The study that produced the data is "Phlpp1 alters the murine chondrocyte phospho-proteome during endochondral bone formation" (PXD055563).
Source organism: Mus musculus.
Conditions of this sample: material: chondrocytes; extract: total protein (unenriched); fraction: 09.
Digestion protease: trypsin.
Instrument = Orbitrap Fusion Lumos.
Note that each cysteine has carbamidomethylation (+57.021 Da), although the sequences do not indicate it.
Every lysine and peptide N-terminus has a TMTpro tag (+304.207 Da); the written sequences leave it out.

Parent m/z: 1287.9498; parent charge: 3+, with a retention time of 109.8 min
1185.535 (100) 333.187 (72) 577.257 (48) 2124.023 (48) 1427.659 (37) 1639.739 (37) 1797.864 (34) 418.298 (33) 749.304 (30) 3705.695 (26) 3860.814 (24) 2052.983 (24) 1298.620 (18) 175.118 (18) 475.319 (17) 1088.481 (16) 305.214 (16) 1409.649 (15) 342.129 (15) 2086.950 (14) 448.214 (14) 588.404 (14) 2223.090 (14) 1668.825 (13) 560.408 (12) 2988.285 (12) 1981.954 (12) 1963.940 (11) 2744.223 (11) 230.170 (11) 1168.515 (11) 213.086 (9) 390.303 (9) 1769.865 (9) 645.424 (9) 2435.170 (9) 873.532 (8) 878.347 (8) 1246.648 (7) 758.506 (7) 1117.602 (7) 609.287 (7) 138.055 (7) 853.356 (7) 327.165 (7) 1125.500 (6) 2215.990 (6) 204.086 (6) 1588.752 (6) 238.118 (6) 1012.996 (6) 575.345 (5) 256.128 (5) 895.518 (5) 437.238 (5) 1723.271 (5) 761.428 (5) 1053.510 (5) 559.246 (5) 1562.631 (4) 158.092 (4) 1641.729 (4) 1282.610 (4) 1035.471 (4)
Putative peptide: LGLGIDEDEVTAEEPSAAVPDEIPPLEGDEDASR with a sodium ion in place of a proton (+21.982 Da); the site is not settled [probable]
Taxon: Mus musculus; Precursor neutral mass: 3860.828 Da
Annotated peaks:
1185.535 (100)(y11) 333.187 (72)(y3) 577.257 (48)(y5) 2124.023 (48)(b18) 1427.659 (37)(y13) 1639.739 (37)(y15) 1797.864 (34)(b14) 418.298 (33)(b1) 749.304 (30)(y7) 3705.695 (26)(?) 3860.814 (24)(?) 2052.983 (24)(b17) 1298.620 (18)(y12) 175.118 (18)(y1) 475.319 (17)(b2) 1088.481 (16)(y10) 305.214 (16)(intact tag) 1409.649 (15)(y13-H2O) 342.129 (15)(int PDE) 2086.950 (14)(?) 448.214 (14)(y4) 588.404 (14)(b3) 2223.090 (14)(b19) 1668.825 (13)(b13) 560.408 (12)(a3) 2988.285 (12)(?) 1981.954 (12)(b16) 1963.940 (11)(b16-H2O) 2744.223 (11)(?) 230.170 (11)(?) 1168.515 (11)(y11-NH3) 213.086 (9)(int PD) 390.303 (9)(a1) 1769.865 (9)(a14) 645.424 (9)(b4) 2435.170 (9)(b21) 873.532 (8)(b6) 878.347 (8)(y8) 1246.648 (7)(b9) 758.506 (7)(b5) 1117.602 (7)(b8) 609.287 (7)(int PPLEGD) 138.055 (7)(?) 853.356 (7)(?) 327.165 (7)(int PSAA) 1125.500 (6)(?) 2215.990 (6)(?) 204.086 (6)(?) 1588.752 (6)(?) 238.118 (6)(int PSA-H2O) 1012.996 (6)(?) 575.345 (5)(?) 256.128 (5)(int PSA) 895.518 (5)(?) 437.238 (5)(int EIPP) 1723.271 (5)(?) 761.428 (5)(?) 1053.510 (5)(?) 559.246 (5)(y5-H2O) 1562.631 (4)(?) 158.092 (4)(y1-NH3) 1641.729 (4)(?) 1282.610 (4)(?) 1035.471 (4)(?)